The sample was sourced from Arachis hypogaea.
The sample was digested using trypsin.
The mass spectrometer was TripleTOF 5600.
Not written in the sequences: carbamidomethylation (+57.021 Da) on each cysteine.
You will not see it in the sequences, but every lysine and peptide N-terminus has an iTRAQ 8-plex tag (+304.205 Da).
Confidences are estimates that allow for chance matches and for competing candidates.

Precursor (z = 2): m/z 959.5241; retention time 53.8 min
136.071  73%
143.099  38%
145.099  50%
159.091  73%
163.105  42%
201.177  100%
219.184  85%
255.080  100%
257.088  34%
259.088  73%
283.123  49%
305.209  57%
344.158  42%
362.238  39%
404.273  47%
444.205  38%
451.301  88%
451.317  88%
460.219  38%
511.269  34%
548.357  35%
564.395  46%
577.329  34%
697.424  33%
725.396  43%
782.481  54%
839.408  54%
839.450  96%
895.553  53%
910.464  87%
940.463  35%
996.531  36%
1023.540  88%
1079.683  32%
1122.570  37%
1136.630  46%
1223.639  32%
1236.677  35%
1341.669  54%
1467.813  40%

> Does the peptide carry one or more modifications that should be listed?
No, there is none to report.

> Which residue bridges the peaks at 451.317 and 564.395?
gap=113.078; residue=leucine or isoleucine (L/I); residue mass=113.084

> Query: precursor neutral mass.
Subtract 1.00728 from the m/z and multiply the result by 2: 1917.034 Da.

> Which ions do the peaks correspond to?
362.238 -> b_1 | 451.317 -> y_1 | 564.395 -> y_2 | 577.329 -> b_3 | 782.481 -> y_4 | 839.408 -> b_5 | 895.553 -> y_5 | 910.464 -> b_6 | 1023.540 -> b_7 | 1079.683 -> y_7 | 1136.630 -> b_8 | 1223.639 -> b_9

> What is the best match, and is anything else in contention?
- GTNFDAIISMLK: 99%